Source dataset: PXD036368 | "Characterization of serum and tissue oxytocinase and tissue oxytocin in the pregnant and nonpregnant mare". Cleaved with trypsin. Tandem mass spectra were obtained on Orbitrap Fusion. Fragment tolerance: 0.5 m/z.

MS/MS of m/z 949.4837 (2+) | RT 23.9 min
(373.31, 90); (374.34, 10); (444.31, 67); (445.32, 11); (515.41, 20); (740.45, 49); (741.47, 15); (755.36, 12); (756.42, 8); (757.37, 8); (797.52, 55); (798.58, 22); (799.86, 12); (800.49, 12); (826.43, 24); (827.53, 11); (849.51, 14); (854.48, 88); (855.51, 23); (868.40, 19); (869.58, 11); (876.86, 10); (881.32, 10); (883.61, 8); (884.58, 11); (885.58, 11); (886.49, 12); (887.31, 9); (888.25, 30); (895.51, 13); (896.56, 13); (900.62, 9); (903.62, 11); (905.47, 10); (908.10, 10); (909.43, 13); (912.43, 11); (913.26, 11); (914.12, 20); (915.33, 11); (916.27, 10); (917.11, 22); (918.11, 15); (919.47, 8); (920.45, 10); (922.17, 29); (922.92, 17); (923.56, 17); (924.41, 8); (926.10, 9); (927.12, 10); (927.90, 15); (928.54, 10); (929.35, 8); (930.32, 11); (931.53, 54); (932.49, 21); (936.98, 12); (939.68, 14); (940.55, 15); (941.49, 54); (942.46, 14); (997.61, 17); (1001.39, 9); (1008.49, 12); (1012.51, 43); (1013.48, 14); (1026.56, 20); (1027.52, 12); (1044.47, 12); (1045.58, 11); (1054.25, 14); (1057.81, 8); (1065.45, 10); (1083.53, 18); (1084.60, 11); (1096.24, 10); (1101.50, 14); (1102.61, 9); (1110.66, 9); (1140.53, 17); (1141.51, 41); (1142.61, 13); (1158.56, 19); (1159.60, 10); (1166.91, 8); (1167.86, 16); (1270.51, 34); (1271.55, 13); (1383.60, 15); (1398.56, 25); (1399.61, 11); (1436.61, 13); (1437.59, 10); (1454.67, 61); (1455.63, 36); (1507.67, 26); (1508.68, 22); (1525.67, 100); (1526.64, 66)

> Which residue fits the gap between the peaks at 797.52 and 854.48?
The spacing of 56.96 matches glycine (G), whose residue mass is 57.02.

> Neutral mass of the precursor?
1896.953 Da, from (m/z − 1.00728) × 2.

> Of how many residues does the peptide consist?
Peptide length = 19 residues.

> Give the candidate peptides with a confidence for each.
ISVSLQEEASGGPQAAPTR
Conf.: confident
Next best: -

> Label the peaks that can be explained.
[(373.31, "y3"), (374.34, "y3 13C"), (444.31, "y4"), (445.32, "y4 13C"), (515.41, "y5"), (740.45, "y7"), (741.47, "y7 13C"), (757.37, "b7"), (797.52, "y8"), (798.58, "y8 13C"), (849.51, "y17 2+"), (854.48, "y9"), (855.51, "y9 13C"), (868.40, "b8-H2O"), (886.49, "b8"), (941.49, "y10"), (942.46, "y10 13C"), (1012.51, "y11"), (1013.48, "y11 13C"), (1026.56, "b10-H2O"), (1044.47, "b10"), (1083.53, "b11-H2O"), (1084.60, "b11-H2O 13C"), (1101.50, "b11"), (1102.61, "b11 13C"), (1140.53, "b12-H2O"), (1141.51, "y12"), (1142.61, "y12 13C"), (1158.56, "b12"), (1159.60, "b12 13C"), (1270.51, "y13"), (1271.55, "y13 13C"), (1383.60, "b14"), (1398.56, "y14"), (1399.61, "y14 13C"), (1436.61, "b15-H2O"), (1437.59, "b15-H2O 13C"), (1454.67, "b15"), (1455.63, "b15 13C"), (1507.67, "b16-H2O"), (1508.68, "b16-H2O 13C"), (1525.67, "b16"), (1526.64, "b16 13C")]

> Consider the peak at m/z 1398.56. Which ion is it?
Peak m/z 1398.56 -> y14: the last 14 residues (QEEASGGPQAAPTR), charge 1+.

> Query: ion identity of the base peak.
At m/z 1525.67 the ion is b16, which denotes the first 16 residues (ISVSLQEEASGGPQAA), charge 1+.